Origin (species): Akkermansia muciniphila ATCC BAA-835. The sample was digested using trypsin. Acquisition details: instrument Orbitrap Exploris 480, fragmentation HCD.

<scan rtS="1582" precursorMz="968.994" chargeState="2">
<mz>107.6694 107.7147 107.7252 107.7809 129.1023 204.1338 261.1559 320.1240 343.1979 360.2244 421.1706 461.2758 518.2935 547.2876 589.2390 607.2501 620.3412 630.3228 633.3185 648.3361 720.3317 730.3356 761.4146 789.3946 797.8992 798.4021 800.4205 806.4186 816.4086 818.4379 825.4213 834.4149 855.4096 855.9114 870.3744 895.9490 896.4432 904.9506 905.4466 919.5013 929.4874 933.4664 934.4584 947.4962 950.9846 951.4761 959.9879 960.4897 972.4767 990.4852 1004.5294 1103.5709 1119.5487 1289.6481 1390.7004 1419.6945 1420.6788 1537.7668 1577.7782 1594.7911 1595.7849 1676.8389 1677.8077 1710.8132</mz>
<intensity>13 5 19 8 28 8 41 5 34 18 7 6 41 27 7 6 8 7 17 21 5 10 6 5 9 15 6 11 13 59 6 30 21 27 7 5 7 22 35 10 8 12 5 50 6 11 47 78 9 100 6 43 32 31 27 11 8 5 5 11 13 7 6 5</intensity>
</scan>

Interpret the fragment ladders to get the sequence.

Since the precursor at m/z 968.994 has charge 2+, its neutral mass is 1935.973 Da.

y-ion ladder, read starting at the C-terminus, from H2O plus a proton (19.018):
y2 204.1338: +185.1160 = possibly G + K
y3 261.1559: +57.0221 = G
y4 360.2244: +99.0685 = V
y5 461.2758: +101.0514 = T
y6 518.2935: +57.0177 = G
y7 633.3185: +115.0250 = D
y8 761.4146: +128.0961 = K
y9 818.4379: +57.0233 = G
y10 933.4664: +115.0285 = D
y11 990.4852: +57.0188 = G
y12 1103.5709: +113.0857 = L/I
y13 1289.6481: +186.0772 = W
y14 1390.7004: +101.0523 = T
y15 1537.7668: +147.0664 = F
y16 1594.7911: +57.0243 = G
Step from the final y ion to the whole peptide (MH+): 342.19 = possibly R + W

From the N-terminus, the b series, with one proton (1.007) as its origin:
b ion 343.1979: +342.1906 = possibly R + W
b ion 547.2876: +204.0897 = possibly F + G
b ion 648.3361: +101.0485 = T
b ion 834.4149: +186.0788 = W
b ion 947.4962: +113.0813 = L/I
b ion 1004.5294: +57.0332 = G
b ion 1119.5487: +115.0193 = D
b ion 1419.6945: +300.1458 = a stretch of undetermined residues
b ion 1577.7782: +158.0837 = possibly A + S, or G + T
b ion 1676.8389: +99.0607 = V
From the end of the b ladder to the whole peptide (MH+, less water): 242.13 = possibly E + L/I, or K + N

From these steps alone: [342.1906 Da]GFTWLGDGKDGTVG[185.1160 Da]. Leu and Ile weigh the same, so both are written L.

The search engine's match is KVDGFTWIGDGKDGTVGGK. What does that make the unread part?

Gap 342.1906 -> KVD (342.190)
Gap 185.1160 -> GK (185.116)
Calculated mass 1935.969 Da; observed 1935.973 Da.

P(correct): 99%
Identified fragments:
- 129.1023: y1-H2O
- 204.1338: y2
- 261.1559: y3
- 320.1240: internal DGF
- 343.1979: b3
- 360.2244: y4
- 421.1706: internal DGFT
- 461.2758: y5
- 518.2935: y6
- 547.2876: b5
- 620.3412: a6
- 630.3228: b6-H2O
- 633.3185: y7
- 648.3361: b6
- 761.4146: y8
- 797.8992: y16^2
- 798.4021: y16^2 13C
- 800.4205: y9-H2O
- 806.4186: a7
- 816.4086: b7-H2O
- 818.4379: y9
- 834.4149: b7
- 855.4096: y17^2
- 855.9114: y17^2 13C
- 895.9490: b18^2
- 896.4432: b18^2 13C
- 904.9506: y18^2
- 905.4466: y18^2 13C
- 919.5013: a8
- 929.4874: b8-H2O
- 933.4664: y10
- 947.4962: b8
- 959.9879: parent-H2O^2
- 960.4897: parent-NH3^2
- 972.4767: y11-H2O
- 990.4852: y11
- 1004.5294: b9
- 1103.5709: y12
- 1119.5487: b10
- 1289.6481: y13
- 1390.7004: y14
- 1419.6945: b13
- 1537.7668: y15
- 1577.7782: b15
- 1594.7911: y16
- 1595.7849: y16 13C
- 1676.8389: b16